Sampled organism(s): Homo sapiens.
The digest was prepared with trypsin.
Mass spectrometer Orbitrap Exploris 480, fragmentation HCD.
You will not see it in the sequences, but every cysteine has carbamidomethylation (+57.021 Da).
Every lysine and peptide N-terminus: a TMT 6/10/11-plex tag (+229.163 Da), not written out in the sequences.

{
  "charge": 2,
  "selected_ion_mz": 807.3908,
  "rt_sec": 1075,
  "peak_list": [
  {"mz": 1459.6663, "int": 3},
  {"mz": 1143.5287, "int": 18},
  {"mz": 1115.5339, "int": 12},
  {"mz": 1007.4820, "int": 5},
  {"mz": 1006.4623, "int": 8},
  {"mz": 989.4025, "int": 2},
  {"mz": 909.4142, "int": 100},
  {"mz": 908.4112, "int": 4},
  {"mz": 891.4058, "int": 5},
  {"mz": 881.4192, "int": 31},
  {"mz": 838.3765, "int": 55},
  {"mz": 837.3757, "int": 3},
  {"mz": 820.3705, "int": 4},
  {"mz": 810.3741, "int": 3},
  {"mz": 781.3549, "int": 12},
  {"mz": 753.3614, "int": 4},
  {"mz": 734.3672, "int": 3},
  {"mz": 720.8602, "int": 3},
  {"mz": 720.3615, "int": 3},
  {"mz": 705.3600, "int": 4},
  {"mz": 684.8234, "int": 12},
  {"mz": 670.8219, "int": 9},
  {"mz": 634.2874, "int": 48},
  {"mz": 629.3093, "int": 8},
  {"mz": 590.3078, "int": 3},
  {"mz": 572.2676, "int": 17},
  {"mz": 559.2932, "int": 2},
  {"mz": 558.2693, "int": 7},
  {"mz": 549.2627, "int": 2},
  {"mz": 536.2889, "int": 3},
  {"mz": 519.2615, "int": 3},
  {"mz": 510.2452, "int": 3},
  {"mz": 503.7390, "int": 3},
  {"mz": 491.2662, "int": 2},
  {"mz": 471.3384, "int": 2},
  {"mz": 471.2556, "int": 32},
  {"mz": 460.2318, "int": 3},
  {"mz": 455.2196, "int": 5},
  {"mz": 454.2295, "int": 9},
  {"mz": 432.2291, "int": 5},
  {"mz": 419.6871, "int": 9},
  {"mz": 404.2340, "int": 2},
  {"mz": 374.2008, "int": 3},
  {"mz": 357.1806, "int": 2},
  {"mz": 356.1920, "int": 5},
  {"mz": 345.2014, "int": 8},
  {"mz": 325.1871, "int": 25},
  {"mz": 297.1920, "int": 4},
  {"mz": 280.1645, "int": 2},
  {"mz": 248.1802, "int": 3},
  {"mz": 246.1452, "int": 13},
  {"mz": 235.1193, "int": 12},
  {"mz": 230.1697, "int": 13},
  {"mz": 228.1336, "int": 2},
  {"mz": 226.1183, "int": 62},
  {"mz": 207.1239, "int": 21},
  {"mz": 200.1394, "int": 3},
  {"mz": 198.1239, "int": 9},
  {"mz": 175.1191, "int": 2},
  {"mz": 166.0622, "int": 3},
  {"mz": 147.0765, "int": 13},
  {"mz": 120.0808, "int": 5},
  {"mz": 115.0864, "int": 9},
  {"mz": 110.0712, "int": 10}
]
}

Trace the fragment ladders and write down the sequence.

Neutral mass 1612.767 Da (precursor m/z 807.3908, 2+).

y series from the C-terminal end, starting value H2O + H+ (19.018):
y1 147.0765: +128.0587 = Q
y2 246.1452: +99.0687 = V
y3 374.2008: +128.0556 = Q
y4 471.2556: +97.0548 = P
y6 705.3600: +234.1044 = a mass that would fit A + Y, or F + S, or H + P
Interval from the last y ion to the full peptide (MH+): 908.41 = a gap of unknown composition

b series, N-terminal end first, starting from the mass of a proton (1.007):
b1 345.2014: +344.1941 = D with the terminal +229.16
b2 432.2291: +87.0277 = S
b3 519.2615: +87.0324 = S
b4 634.2874: +115.0259 = D
b5 781.3549: +147.0675 = F
b6 838.3765: +57.0216 = G
b7 909.4142: +71.0377 = A
b8 1006.4623: +97.0481 = P
b9 1143.5287: +137.0664 = H

DSSDFGAPHPQVQ is the matched peptide, and its calculated mass is 1612.768 Da.

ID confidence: 99%
Fragment assignments: immonium H at 110.0712; immonium F at 120.0808; y1 at 147.0765; internal-PQ-28 at 198.1239; internal-PH-28 at 207.1239; internal-PQ at 226.1183; y2-18 at 228.1336; tag ion at 230.1697; internal-PH at 235.1193; y2 at 246.1452; internal-PQV at 325.1871; b1 at 345.2014; y3-18 at 356.1920; y3-17 at 357.1806; y3 at 374.2008; a2 at 404.2340; b2 at 432.2291; y4-17 at 454.2295; internal-PHPQ at 460.2318; y4 at 471.2556; a3 at 491.2662; b3 at 519.2615; b9^2+ at 572.2676; b4 at 634.2874; b11^2+ at 684.8234; y6 at 705.3600; a5 at 753.3614; b5 at 781.3549; b6-18 at 820.3705; b6 at 838.3765; a7 at 881.4192; b7-18 at 891.4058; b7 at 909.4142; b8 at 1006.4623; a9 at 1115.5339; b9 at 1143.5287